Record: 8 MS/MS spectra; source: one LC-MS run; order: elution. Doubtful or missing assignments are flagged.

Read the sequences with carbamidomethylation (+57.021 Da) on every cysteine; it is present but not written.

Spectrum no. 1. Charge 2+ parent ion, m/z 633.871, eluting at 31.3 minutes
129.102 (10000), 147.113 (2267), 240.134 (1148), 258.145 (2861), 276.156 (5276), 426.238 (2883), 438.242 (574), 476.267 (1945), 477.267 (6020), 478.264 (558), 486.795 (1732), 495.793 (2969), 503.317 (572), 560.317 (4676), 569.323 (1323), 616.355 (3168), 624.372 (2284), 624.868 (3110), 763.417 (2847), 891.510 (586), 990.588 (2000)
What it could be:
1) LQHRLDKVEK with an M+1 precursor (fair)
Fragment assignments: 147.113 [y1]; 276.156 [y2]; 503.317 [y4]; 763.417 [b6]; 891.510 [b7]; 990.588 [b8]; 495.793 [b8++]; 560.317 [b9++]; 129.102 [y1-H2O]; 258.145 [y2-H2O]; 486.795 [b8-H2O++]; 624.372 [p-H2O++]; 624.868 [p-NH3++]

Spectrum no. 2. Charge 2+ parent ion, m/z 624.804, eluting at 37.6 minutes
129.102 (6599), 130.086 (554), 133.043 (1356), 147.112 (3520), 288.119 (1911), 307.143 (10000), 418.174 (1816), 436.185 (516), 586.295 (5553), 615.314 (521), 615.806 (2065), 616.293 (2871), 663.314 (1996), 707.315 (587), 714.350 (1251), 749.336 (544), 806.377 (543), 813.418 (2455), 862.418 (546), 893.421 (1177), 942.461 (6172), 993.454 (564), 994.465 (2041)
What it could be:
1) RNSLN[+0.9840]GAVECK (firm)
Molecular formula: C49H85N17O19S
Order not shown by the fragments: R1-N5, G6-A7
Fragment assignments: 147.112 [y1]; 307.143 [y2]; 436.185 [y3]; 663.314 [y6]; 586.295 [b5]; 714.350 [b7]; 813.418 [b8]; 942.461 [b9]; 129.102 [y1-H2O]; 130.086 [y1-NH3]; 418.174 [y3-H2O]; 616.293 [p-NH3++]; 133.043 [immonium C(cam)]

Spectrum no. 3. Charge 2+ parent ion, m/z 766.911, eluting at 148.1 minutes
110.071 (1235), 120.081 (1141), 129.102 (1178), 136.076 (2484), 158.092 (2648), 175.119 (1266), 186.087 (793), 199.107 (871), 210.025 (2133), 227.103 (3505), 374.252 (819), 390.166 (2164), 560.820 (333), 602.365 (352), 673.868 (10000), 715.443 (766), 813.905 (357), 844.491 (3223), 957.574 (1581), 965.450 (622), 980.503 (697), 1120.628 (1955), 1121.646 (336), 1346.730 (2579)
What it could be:
1) NAPEYIEIIDKAR with an M+1 precursor (firm)
Molecular formula: C68H110N18O22
Order not shown by the fragments: N1-A2, P3-E4, I9-D10, K11-A12
Fragment assignments: 175.119 [y1]; 374.252 [y3]; 602.365 [y5]; 715.443 [y6]; 844.491 [y7]; 957.574 [y8]; 1120.628 [y9]; 560.820 [y9++]; 1346.730 [y11]; 673.868 [y11++]; 186.087 [b2]; 158.092 [a2]; 199.107 [int(PE-CO)]; 227.103 [int(PE)]; 390.166 [int(PEY)]; 136.076 [immonium Y]

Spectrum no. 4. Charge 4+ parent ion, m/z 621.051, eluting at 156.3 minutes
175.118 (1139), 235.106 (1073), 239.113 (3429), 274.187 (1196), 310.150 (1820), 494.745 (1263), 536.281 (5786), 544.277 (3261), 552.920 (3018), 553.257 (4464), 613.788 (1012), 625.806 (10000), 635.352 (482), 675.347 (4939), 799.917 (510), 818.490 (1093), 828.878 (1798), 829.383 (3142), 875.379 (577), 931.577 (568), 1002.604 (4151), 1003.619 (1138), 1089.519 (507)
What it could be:
1) IPAWYDEAGQVYVGRNEEEVR with an M+1 precursor (good)
Molecular formula: C110H162N30O36
Order not shown by the fragments: I1-E7, A8-Q10, G14-E19
Fragment assignments: 175.118 [y1]; 274.187 [y2]; 494.745 [y8++]; 544.277 [y9++]; 625.806 [y10++]; 675.347 [y11++]; 875.379 [b7]

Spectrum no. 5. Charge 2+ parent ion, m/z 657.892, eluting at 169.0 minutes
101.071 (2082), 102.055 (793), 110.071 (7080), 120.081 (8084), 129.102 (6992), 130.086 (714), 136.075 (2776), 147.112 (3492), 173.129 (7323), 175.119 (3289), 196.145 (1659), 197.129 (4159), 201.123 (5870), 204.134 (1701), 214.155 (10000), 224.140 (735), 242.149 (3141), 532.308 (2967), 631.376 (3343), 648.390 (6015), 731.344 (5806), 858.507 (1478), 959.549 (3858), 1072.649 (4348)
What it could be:
1) QILTNLVSNAIK with an M+1 precursor (firm)
Molecular formula: C58H104N16O18
Order not shown by the fragments: Q1-I2, N5-L6, S8-I11
Fragment assignments: 147.112 [y1]; 532.308 [y5]; 631.376 [y6]; 858.507 [y8]; 959.549 [y9]; 242.149 [b2]; 129.102 [y1-H2O]; 130.086 [y1-NH3]; 224.140 [b2-H2O]; 101.071 [a1]; 214.155 [a2]; 648.390 [p-H2O++]

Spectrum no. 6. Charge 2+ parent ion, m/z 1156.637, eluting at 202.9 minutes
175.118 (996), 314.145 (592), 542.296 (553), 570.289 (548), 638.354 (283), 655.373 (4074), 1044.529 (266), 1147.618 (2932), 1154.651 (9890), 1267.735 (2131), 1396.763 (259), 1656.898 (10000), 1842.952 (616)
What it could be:
1) IKLNGEPYELPAGESVAALLAR with an M+1 precursor (good)
Molecular formula: C104H171N27O32
Order not shown by the fragments: I1-N4, G5-E6, P7-Y8, P11-A21
Fragment assignments: 175.118 [y1]; 1154.651 [y12]; 1267.735 [y13]; 1396.763 [y14]; 1656.898 [y16]; 1842.952 [y18]; 655.373 [b6]; 1044.529 [b9]; 638.354 [b6-NH3]; 1147.618 [p-NH3++]

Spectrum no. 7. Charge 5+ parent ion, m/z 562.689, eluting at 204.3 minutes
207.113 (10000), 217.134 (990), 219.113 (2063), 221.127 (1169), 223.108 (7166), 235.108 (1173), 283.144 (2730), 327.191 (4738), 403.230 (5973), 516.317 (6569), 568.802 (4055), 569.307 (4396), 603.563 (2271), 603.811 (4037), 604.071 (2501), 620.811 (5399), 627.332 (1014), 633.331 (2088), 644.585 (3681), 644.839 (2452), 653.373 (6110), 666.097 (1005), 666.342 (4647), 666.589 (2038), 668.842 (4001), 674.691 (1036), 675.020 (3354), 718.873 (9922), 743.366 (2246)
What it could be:
1) FSYFLEHIVAQHAEGPSLEHLLDR with an M+1 precursor (good)
Molecular formula: C129H190N34O37
Order not shown by the fragments: F1-S2, Y3-E6, H7-V9, A10-H12, E14-E19, L22-R24
Fragment assignments: 403.230 [y3]; 516.317 [y4]; 653.373 [y5]; 327.191 [y5++]; 633.331 [y11++]; 668.842 [y12++]; 674.691 [y18+++]; 235.108 [b2]; 568.802 [b9++]; 207.113 [a2]; 569.307 [b9++ 13C]; 675.020 [y18+++ 13C]

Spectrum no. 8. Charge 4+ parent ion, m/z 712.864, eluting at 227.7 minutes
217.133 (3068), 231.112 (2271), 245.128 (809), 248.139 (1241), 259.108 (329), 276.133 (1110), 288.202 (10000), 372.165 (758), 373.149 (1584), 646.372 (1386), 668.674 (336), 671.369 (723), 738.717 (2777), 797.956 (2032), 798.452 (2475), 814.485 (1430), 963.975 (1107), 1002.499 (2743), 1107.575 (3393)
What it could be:
1) QFNPFPLPGDRDGAPTWHNLLADLR with an M+1 precursor (tentative)
Fragment assignments: 288.202 [y2]; 814.485 [y7]; 1002.499 [y18++]; 668.674 [y18+++]; 1107.575 [y20++]; 738.717 [y20+++]; 276.133 [b2]; 259.108 [b2-NH3]; 372.165 [b3-H2O]; 373.149 [b3-NH3]; 248.139 [a2]; 217.133 [int(PF-CO)]; 245.128 [int(PF)]

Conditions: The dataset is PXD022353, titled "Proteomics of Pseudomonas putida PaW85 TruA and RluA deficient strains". The analysed material came from Pseudomonas putida KT2440. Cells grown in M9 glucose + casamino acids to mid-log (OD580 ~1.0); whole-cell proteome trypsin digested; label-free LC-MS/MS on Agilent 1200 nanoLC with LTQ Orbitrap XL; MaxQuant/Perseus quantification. Digested with trypsin. The instrument used was LTQ Orbitrap XL.